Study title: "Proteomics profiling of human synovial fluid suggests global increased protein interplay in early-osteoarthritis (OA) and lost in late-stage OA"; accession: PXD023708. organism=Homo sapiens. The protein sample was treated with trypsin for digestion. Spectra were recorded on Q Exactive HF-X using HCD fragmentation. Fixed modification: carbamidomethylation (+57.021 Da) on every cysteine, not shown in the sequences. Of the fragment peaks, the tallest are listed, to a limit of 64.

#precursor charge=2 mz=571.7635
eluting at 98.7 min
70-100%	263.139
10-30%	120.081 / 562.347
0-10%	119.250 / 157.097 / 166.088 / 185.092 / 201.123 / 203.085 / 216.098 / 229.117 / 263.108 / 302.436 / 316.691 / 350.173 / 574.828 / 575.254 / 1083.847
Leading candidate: VETNMAFSPF
Confidence in the match: secure, 99%
Molecular formula: C52H75N11O16S
Precursor mass error: +0.9 ppm
Bonds covered: 5 of 9
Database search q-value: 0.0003
Precursor neutral mass: 1141.512 Da
Cleavage: one end was not made by the enzyme
Residues whose order the peaks leave open: V1-E2, T3-M5, A6-F7
Peak identities: imm. F at 120.081; int. SP-CO at 157.097; y1 at 166.088; int. SP at 185.092; a2 at 201.123; int. MA at 203.085; int. TN at 216.098; b2 at 229.117; y2 at 263.139; y3 at 350.173; b5 at 575.254